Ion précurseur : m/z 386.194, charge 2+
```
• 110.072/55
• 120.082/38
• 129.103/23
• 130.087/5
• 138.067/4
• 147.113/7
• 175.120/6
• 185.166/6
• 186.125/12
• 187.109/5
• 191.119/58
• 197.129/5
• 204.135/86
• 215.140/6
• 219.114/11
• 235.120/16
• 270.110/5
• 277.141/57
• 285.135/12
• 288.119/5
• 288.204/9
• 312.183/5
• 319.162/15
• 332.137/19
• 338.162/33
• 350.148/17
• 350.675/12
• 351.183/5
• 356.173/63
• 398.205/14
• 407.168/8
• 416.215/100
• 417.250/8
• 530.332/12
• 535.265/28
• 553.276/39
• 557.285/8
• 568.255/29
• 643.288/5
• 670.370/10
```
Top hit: AFHPDGK
Est. probability: 0.99
Modified residues: none; Share of listed intensity explained: 87%; Bonds covered: 6 of 6
Marked peaks:
H immonium: 110.072
F immonium: 120.082
y1-18: 129.103
y1-17: 130.087
y1: 147.113
y2-18: 186.125
y2-17: 187.109
a2: 191.119
y2: 204.135
b2: 219.114
internal-HP: 235.120
internal-PDG: 270.110
y5^2+: 277.141
internal-FH: 285.135
y3: 319.162
b3-18: 338.162
internal-HPD: 350.148
y6^2+: 350.675
b3: 356.173
y4-18: 398.205
internal-HPDG: 407.168
y4: 416.215
y5-18: 535.265
y5: 553.276
b5: 568.255

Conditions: The material is from Homo sapiens. Fragmentation: HCD.